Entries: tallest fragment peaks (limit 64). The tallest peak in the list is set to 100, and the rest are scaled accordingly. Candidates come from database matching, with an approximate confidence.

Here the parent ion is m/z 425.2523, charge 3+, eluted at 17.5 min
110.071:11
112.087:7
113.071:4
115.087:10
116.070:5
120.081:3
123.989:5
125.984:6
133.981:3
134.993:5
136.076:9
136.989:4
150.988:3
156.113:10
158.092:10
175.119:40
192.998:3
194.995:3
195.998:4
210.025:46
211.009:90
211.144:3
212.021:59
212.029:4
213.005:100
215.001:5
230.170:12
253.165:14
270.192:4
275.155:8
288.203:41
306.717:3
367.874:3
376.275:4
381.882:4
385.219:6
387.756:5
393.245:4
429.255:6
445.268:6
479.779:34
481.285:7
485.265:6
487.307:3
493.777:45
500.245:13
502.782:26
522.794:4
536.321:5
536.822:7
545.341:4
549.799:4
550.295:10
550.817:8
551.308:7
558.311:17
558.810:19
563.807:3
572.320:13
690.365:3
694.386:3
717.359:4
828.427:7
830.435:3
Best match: LRDDK[TMT6plex]ELR, probability 0.99
PTMs: a TMT 6/10/11-plex tag on K5; Elemental formula: C51[13C]4H97N16[15N]O17; Intensity explained: 31%; Backbone bonds with an ion: 6 of 7
Fragment assignments:
mz,ion
175.119,y1
288.203,y2
387.756,y4++
445.268,y5++
502.782,y6++
270.192,b2
385.219,b3
500.245,b4
429.255,b5++
493.777,b6++
158.092,y1-NH3
572.320,y7-NH3++
253.165,b2-NH3
485.265,b6-NH3++
717.359,int DDK[TMT6plex]E
112.087,imm(R-NH3)
230.170,whole tag

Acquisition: Material from Mus musculus was analysed. Sample conditions: strain: C57BL/6N; sex: male and female mixed in TMT set. Proteins were digested with trypsin. The instrument was Orbitrap Exploris 240, and the fragmentation method was HCD.